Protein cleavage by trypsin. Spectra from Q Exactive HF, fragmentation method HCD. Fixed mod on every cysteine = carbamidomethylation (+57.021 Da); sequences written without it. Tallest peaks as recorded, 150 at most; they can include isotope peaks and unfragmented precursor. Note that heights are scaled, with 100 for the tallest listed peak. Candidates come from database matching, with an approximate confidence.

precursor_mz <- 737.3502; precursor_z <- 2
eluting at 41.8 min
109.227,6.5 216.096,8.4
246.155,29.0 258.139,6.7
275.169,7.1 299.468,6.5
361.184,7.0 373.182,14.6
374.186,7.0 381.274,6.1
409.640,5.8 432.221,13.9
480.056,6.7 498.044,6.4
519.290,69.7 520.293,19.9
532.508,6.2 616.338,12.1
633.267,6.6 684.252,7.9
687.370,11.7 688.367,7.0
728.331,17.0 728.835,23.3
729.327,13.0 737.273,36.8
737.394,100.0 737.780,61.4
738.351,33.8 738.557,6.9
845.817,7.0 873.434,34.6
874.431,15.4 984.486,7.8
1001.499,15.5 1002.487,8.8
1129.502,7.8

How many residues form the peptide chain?
Residues: 14.

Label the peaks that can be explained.
y2: 246.16
y3: 361.18
y4: 432.22
y6: 616.34
y7: 687.37
y9: 873.43
y10: 1001.50
b2: 216.10
y10-NH3: 984.49
p-H2O++: 728.33
p-NH3++: 728.84
y9 M+1: 874.43

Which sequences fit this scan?
1. QSEQQGEAALADAR: very high

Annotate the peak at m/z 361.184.
The peak at m/z 361.184 is assigned to y3, which represents the last 3 residues (DAR), charge 1+.

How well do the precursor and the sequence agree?
Expected m/z 737.3501; deviation +0.2 ppm.

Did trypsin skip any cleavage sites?
Missed sites: 0.

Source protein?
Keratin, type II cuticular Hb1 (Krt81, Q9ERE2, Mus musculus), residues 352 to 365 (shared; other genes: 2).